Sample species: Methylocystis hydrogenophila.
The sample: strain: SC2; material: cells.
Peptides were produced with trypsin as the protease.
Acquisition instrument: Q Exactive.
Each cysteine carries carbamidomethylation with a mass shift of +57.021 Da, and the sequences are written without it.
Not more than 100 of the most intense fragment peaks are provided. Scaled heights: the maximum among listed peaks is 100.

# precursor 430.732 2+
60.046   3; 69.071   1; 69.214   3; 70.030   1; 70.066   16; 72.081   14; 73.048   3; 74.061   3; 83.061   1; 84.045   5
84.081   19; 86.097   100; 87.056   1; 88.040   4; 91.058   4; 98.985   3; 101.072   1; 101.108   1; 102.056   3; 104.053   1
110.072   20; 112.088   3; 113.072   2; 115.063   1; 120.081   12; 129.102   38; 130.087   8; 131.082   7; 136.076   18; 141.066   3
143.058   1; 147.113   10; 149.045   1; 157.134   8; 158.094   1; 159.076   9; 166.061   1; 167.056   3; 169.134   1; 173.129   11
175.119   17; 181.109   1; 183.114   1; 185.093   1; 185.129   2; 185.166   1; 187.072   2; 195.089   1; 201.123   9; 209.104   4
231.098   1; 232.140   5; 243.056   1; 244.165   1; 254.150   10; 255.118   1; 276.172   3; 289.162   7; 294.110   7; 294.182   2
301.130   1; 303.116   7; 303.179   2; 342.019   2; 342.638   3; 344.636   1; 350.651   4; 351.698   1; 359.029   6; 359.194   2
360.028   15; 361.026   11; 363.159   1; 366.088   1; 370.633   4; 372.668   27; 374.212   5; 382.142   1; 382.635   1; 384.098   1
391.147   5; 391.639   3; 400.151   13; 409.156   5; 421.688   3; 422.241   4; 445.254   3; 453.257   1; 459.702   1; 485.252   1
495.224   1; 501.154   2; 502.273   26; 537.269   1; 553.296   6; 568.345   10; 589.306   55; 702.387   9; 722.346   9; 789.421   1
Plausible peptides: {"ASISGAAQR": 0.50, "ASLSGAAQR": 0.50}
Neutral mass: 859.449 Da
Identified fragments for the leading candidate: 175.12 is y_1 | 303.18 is y_2 | 374.21 is y_3 | 445.25 is y_4 | 502.27 is y_5 | 589.31 is y_6 | 702.39 is y_7 | 351.70 is y_7++ | 789.42 is y_8 | 159.08 is b_2 | 359.19 is b_4 | 158.09 is y_1-NH3 | 485.25 is y_5-NH3 | 141.07 is b_2-H2O | 254.15 is b_3-H2O | 131.08 is a_2 | 244.17 is a_3 | 60.05 is imm S | 84.05 is imm Q-NH3 | 86.10 is imm L/I | 101.07 is imm Q | 112.09 is imm R-NH3